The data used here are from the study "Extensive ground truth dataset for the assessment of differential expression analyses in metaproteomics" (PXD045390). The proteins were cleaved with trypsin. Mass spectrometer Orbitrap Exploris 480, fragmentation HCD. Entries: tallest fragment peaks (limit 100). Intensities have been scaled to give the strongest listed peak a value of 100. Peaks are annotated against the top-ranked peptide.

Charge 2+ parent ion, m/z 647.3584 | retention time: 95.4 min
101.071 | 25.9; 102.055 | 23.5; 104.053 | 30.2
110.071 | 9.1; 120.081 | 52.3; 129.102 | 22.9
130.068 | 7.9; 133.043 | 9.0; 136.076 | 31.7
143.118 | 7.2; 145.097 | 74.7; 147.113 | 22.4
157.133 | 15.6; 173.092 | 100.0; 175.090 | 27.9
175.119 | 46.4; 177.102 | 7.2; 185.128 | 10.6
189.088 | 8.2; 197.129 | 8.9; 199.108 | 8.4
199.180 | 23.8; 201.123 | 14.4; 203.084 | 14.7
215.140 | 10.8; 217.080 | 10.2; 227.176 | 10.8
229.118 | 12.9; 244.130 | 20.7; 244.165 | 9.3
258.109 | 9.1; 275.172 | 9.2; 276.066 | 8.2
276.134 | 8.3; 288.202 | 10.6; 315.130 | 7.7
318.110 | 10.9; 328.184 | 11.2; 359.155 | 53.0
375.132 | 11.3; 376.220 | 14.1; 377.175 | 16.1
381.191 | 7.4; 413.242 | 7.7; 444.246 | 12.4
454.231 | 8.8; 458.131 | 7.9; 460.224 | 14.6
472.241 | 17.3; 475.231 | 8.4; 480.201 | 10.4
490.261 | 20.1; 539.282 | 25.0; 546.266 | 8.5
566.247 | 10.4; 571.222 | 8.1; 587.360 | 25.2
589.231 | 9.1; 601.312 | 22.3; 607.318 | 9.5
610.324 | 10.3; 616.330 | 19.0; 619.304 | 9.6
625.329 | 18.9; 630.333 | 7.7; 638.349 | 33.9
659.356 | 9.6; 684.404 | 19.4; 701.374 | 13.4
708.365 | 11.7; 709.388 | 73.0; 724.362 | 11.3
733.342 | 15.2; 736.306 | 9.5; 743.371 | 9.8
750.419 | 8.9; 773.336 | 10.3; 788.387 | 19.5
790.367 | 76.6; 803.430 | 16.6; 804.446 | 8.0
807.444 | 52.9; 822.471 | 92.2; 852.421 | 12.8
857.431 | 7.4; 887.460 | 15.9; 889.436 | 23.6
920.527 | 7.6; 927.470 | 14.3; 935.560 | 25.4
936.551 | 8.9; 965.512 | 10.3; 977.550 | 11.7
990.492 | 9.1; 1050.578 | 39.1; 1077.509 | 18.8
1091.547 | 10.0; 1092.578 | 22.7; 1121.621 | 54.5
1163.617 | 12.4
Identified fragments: 129.102 is y1-H2O, 136.076 is Imm-Y, 145.097 is a2, 147.113 is y1, 173.092 is b2, 201.123 is y2-NH3, 244.130 is b3, 258.109 is internal-AAD, 275.172 is y3, 359.155 is b4, 376.220 is y4, 413.242 is internal-ADIL, 444.246 is a5, 454.231 is b5-H2O, 472.241 is b5, 539.282 is y5, 638.349 is y6, 709.388 is y7, 822.471 is y8, 935.560 is y9, 1050.578 is y10, 1121.621 is y11
Match: TAADILAVYTGAK (high, 99%)
Elemental formula: C58H96N14O19
Theoretical neutral mass: 1292.6976 Da
Precursor error: +3.6 ppm
Share of listed intensity explained: 39%
Observed mass: 1292.702 Da
Residues whose order the peaks leave open: T1-A2, G11-A12
Further peaks fit a co-eluting peptide: EADC[Carbamidomethyl]IFQSTVGNELSDR [z=3] - 175.119 is y1, 377.175 is y3, 490.261 is y4, 589.231 is b5, 619.304 is y5, 733.342 is y6, 790.367 is y7, 889.436 is y8, 1077.509 is y10